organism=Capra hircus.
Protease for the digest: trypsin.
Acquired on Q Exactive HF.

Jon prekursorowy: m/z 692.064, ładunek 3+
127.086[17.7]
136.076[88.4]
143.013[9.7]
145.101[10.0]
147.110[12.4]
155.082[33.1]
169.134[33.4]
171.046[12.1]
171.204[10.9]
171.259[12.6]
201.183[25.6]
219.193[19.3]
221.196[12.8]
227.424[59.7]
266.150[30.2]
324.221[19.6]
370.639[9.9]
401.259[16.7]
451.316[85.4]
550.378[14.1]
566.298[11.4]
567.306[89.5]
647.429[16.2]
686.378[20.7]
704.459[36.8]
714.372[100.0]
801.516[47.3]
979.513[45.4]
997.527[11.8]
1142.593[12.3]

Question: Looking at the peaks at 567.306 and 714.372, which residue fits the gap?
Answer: The peaks are 147.066 apart, matching phenylalanine (F) with residue mass 147.068.

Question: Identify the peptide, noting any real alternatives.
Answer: [iTRAQ8plex]-FDFPVSYLPGPVK[iTRAQ8plex] (0.99)

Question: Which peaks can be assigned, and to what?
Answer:
714.37 → b3
567.31 → b2
136.08 → imm. Y
451.32 → y1
801.52 → y5
979.51 → b6-H2O
704.46 → y4
155.08 → internal PG
324.22 → y3(2+)
127.09 → internal PG-CO
401.26 → y5(2+)
997.53 → b6

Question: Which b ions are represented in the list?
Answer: b2, b3 and b6.

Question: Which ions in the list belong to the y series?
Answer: y1, y3, y4 and y5.

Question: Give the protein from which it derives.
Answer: Sphingomyelin phosphodiesterase 4 (SMPD4, A0A452ES99), residues 144 to 156.

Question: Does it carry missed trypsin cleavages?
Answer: Missed sites: 0.